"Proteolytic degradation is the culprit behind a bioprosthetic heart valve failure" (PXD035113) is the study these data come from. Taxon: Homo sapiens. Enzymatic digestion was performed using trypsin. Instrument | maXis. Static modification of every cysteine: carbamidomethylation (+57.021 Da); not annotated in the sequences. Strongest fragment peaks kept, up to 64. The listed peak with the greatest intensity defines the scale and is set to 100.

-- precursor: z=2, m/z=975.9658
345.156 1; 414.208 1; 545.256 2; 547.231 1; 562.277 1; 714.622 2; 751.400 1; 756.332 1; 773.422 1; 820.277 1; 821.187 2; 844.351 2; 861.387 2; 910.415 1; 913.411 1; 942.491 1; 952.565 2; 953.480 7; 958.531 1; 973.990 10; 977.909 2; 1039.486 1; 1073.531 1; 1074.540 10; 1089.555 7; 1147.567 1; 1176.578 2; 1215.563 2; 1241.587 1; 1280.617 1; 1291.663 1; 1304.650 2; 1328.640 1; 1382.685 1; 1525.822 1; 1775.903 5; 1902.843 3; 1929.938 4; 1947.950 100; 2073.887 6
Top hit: (+42.01)-DIQM(+15.99)TQSPSTLSASVGDR (prob. 0.60)
Precursor neutral mass: 1949.917 Da
Labelled peaks: 1089.56 -> y(11), 844.35 -> b(7)-H2O, 1176.58 -> y(12), 1304.65 -> y(13)